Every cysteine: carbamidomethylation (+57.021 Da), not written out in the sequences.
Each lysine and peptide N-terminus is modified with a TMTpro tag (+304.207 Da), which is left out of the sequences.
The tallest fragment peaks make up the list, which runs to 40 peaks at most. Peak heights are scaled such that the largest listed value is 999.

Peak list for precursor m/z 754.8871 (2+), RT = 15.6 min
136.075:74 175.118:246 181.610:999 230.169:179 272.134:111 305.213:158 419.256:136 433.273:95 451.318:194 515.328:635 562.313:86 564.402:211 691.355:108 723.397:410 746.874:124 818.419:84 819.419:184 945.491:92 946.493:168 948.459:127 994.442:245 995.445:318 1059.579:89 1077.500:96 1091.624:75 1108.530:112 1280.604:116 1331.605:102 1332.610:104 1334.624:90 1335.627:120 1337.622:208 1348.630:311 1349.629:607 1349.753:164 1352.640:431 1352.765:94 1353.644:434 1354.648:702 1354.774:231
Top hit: QEEGMDLINR, probability 0.99
PTMs: only the fixed ones; Molecular formula: C56[13C]7H106N16[15N]2O22S; Calculated monoisotopic mass: 1507.7625 Da; Precursor mass error: -1.9 ppm; Source protein: PPP2R1A-PPP2R2A-interacting phosphatase regulator 1 (PABIR1, Q96E09); Position in protein: 90-99; Organism: Homo sapiens
Peak labels:
515.33,y(4)
175.12,y(1)
994.44,b(6)
305.21,cleaved tag
272.13,y(2)-NH3
691.36,b(3)
433.27,b(1)
562.31,b(2)
818.42,y(7)

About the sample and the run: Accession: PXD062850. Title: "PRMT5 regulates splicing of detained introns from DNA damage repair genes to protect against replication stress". The sample was sourced from Homo sapiens. Protease used: trypsin. Acquisition details: instrument Orbitrap Eclipse, fragmentation HCD.